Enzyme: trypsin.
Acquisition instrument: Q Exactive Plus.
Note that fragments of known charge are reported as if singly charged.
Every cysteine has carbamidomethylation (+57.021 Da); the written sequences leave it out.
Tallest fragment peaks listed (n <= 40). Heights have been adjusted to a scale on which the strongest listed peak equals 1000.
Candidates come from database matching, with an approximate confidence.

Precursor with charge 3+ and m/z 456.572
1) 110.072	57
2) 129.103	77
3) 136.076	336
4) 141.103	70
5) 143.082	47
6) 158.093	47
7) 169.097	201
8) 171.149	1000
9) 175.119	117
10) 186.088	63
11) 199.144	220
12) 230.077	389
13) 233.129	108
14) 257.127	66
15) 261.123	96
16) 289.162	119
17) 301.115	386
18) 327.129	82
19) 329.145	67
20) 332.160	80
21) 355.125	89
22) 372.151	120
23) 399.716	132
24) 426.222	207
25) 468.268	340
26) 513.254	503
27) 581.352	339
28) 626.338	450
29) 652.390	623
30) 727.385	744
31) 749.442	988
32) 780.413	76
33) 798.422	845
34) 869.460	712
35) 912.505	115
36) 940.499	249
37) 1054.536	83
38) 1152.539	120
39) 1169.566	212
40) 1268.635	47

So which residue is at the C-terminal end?
Residue: arginine (R).

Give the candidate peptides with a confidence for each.
VVDNAAATLSHGGR
Est. probability: 0.99

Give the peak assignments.
imm H: 110.072
internal-AA: 143.082
y1-NH3: 158.093
a2: 171.149
y1: 175.119
internal-NA: 186.088
b2: 199.144
internal-DN: 230.077
y5++: 257.127
y3: 289.162
internal-DNA: 301.115
internal-VDN: 329.145
internal-DNAA: 372.151
y8++: 399.716
y4: 426.222
y5: 513.254
y6: 626.338
y7: 727.385
y8-H2O: 780.413
y8: 798.422
y9: 869.460
y10: 940.499
y11: 1054.536
y12-NH3: 1152.539
y12: 1169.566
y13: 1268.635

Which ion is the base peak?
m/z 171.149: a2, the first 2 residues (VV), charge 1+, minus CO.